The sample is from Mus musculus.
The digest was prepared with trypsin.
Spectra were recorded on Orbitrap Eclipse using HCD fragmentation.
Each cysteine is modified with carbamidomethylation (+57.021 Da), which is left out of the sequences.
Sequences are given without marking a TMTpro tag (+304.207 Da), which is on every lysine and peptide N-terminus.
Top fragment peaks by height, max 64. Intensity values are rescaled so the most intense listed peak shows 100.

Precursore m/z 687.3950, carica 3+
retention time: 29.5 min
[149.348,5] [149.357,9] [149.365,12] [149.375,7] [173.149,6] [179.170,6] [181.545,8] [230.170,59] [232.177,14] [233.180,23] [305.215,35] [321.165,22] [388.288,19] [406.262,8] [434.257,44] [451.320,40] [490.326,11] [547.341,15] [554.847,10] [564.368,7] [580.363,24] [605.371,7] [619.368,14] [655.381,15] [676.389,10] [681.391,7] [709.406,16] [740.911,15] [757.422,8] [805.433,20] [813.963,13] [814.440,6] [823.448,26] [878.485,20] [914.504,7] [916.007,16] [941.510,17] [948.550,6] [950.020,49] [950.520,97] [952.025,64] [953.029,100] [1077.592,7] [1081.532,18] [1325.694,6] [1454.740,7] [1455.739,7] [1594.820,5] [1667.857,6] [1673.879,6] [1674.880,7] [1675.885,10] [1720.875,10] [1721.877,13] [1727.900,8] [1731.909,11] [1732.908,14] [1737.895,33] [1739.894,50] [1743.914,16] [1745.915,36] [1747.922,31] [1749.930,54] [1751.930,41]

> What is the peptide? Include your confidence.
  ELKEENEEK (confidence 0.99)

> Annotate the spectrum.
whole tag: 305.22
a1: 406.26
b1: 434.26
y1: 451.32
b3^2: 490.33
b2: 547.34
b4^2: 554.85
y2: 580.36
b5^2: 619.37
b6^2: 676.39
prec-H2O^3: 681.39
y3: 709.41
b7^2: 740.91
y7^2: 757.42
b8^2: 805.43
y8^2: 813.96
y4: 823.45
y6: 1081.53

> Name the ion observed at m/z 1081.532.
At m/z 1081.532: y6, corresponding to the last 6 residues (EENEEK), charge 1+.

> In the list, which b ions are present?
b1, b2, b3, b4, b5, b6, b7 and b8.

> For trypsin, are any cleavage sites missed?
Cleavage did not occur after K3; the total is 1.

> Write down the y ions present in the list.
y1, y2, y3, y4, y6, y7 and y8.